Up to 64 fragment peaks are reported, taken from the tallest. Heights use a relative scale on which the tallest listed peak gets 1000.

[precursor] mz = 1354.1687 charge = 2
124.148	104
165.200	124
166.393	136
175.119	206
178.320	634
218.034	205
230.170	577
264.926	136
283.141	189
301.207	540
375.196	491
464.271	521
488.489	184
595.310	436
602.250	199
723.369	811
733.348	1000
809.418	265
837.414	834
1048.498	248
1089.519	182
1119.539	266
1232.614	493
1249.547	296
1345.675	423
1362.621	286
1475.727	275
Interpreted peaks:
- 175.119: y1 +R
- 375.196: y3 +AE
- 733.348: y7
- 1089.519: y10 +IQD
- 1249.547: y11 +C(cam)
- 1362.621: y12 +L
- 1475.727: y13 +I
- 301.207: b1 +(tmt)-A
- 464.271: b2 +Y
- 595.310: b3 +M
- 723.369: b4 +Q
- 837.414: b5 +N
- 1048.498: b7 +PN
- 1119.539: b8 +A
- 1232.614: b9 +I
- 809.418: a5
- 1345.675: p-NH3^2+
- 283.141: int. PNA
- 230.170: whole tag
Peptide matches:
1) (tmt)-AYMQNPNAIILC(cam)IQDGSVDAER, secure
PTMs: a TMT 6/10/11-plex tag on the N-terminus and carbamidomethylation on C12
Monoisotopic mass: 2706.3308 Da
Mass error: -2.9 ppm
Matched intensity: 83%
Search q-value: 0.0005
Source protein: Dynamin-like GTPase OPA1, mitochondrial (OPA1, O60313)
Position in protein: 424-445
Measured neutral mass: 2706.323 Da
Residues the ladder does not order: P6-N7, I13-D15, G16-D19, A20-E21

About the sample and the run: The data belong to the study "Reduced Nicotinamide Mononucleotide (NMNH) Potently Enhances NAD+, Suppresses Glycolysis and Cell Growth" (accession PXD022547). The biological material was derived from Homo sapiens. Experimental condition: material: cultured cells. Peptides were produced with trypsin as the protease. Which instrument and fragmentation? Orbitrap Fusion Lumos and HCD.